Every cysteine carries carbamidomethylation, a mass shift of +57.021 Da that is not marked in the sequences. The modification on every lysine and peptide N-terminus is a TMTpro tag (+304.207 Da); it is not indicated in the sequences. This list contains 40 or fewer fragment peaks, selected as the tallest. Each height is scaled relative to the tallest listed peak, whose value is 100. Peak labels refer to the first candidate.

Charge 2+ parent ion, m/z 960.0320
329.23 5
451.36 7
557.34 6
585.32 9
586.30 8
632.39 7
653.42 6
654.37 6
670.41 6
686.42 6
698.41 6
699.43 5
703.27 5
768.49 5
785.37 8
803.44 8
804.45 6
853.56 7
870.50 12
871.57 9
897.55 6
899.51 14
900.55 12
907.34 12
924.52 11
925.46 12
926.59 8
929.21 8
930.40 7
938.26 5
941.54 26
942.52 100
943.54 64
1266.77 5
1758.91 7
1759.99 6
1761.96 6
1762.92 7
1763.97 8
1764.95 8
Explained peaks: y1 +K at 451.36 | y3 +TT at 653.42 | y5 +SL at 853.56 | b8 at 1266.77 | a5 at 925.46
Matches:
  CICSQLSLTTK - 90%
PTMs: only the fixed ones
Molecular formula: C69[13C]14H145N17[15N]4O25S2
Precursor mass error: -1.0 ppm
Intensity explained: 8%
Cleavages seen: 3 of 10
Protein: Secernin-1 (SCRN1, Q12765)
Observed mass: 1918.049 Da

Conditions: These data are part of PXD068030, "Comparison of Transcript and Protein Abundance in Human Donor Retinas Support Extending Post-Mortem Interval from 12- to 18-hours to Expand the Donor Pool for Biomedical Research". Species sampled: Homo sapiens. The sample: material: retina (macular punch inferior to fovea); mixed in multiplex: post-mortem interval 12 h and 18 h, 7 donors; fraction: high pH fraction 33% acetonitrile. Protein cleavage by trypsin. Instrument: Orbitrap Eclipse; fragmentation: CID. Fragment m/z values are accurate only to about 0.5.